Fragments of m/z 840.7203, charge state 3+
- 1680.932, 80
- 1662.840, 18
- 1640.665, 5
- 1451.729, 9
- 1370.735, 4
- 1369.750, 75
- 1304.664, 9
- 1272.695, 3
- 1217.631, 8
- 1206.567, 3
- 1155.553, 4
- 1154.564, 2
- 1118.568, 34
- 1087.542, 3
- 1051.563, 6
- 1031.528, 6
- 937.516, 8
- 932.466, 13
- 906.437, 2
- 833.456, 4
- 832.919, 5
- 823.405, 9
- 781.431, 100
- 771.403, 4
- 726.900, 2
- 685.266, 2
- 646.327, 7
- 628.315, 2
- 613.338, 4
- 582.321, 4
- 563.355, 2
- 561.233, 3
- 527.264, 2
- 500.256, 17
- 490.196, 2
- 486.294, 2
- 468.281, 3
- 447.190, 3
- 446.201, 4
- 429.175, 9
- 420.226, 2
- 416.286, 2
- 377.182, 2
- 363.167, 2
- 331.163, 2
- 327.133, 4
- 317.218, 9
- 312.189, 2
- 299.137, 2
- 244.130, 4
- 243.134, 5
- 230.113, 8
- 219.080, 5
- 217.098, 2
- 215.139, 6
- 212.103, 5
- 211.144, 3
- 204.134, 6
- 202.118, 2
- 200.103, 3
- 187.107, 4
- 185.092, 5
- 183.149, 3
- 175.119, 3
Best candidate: AM[Oxidation]ADKLPYGC[Carbamidomethyl]C[Carbamidomethyl]WNGVPAIGPNGR
P(correct): 0.90
Next best: none
Theoretical neutral mass: 2519.1508 Da
Precursor mass error: -4.7 ppm
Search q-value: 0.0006
From protein: ShKT domain-containing protein (NEMVEDRAFT_v1g241766, A7RZH9)
Location: 159-181
Species: Nematostella vectensis
Measured neutral mass: 2519.139 Da
Order not fixed by the main ion series: A1-M2, A3-L6, P7-Y8, G9-W12, P16-A17, G19-G22
Peak labels:
175.119: y1
219.080: b2
500.256: y5
582.321: b6-CH4SO
613.338: y6
628.315: b6-H2O
646.327: b6
781.431: y8
906.437: b8
937.516: y10
1051.563: y11
1640.665: b14

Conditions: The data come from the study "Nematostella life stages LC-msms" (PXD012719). The biological material was derived from Nematostella vectensis. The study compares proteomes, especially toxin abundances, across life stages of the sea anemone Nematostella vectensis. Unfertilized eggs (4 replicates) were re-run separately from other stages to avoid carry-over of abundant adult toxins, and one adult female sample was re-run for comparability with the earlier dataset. Proteins were cut into peptides with trypsin. Instrument | Q Exactive. These are deconvoluted peaks, so an ion of higher charge, the precursor included, can appear at its 1+ m/z.